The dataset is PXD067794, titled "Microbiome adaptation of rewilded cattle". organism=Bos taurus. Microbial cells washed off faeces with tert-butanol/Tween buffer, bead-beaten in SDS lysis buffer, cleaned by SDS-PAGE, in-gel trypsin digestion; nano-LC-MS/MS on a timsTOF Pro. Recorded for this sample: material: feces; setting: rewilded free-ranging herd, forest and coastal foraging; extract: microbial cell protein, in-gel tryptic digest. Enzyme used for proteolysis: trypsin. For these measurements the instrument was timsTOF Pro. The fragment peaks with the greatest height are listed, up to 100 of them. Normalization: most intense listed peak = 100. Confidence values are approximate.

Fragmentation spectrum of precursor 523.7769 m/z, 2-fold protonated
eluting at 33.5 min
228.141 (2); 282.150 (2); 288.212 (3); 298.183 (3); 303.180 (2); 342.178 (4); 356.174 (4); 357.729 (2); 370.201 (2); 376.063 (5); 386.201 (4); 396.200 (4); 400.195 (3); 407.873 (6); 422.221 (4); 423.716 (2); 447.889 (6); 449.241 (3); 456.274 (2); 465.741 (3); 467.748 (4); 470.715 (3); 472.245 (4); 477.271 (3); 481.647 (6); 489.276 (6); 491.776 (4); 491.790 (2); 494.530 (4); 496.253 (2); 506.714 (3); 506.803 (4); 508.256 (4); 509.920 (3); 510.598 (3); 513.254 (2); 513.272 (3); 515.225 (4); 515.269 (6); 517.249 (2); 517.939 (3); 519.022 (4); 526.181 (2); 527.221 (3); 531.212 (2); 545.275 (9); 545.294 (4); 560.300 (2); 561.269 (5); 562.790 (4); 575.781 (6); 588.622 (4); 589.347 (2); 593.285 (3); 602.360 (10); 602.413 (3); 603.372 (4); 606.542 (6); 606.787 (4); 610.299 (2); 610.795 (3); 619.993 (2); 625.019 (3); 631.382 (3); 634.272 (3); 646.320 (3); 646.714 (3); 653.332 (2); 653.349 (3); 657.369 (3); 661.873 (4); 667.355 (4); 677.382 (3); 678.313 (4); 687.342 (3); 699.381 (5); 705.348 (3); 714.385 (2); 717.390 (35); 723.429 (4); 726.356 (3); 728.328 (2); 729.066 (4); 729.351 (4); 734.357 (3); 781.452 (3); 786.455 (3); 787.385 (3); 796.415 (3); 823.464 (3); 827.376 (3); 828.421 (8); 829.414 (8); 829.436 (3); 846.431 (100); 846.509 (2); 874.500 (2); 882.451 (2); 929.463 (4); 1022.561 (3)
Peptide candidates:
1. SIEDLRNTV 99%
Modifications: none; Chemical formula: C43H75N13O17; Error: -1.1 ppm; Explained intensity: 39%; Bonds covered: 7 of 8; Protein: Fibrinogen beta chain (FGB, P02676); Location: 103-111; Observed mass: 1045.539 Da; Peptide ends: one end was not made by the enzyme; Order not shown by the fragments: S1-I2
Annotated peaks: 423.716 -> y7++, 472.245 -> y4-NH3, 489.276 -> y4, 515.269 -> prec-NH3++, 602.360 -> y5, 699.381 -> y6-H2O, 714.385 -> b6, 717.390 -> y6, 828.421 -> b7, 829.414 -> y7-NH3, 846.431 -> y7, 929.463 -> b8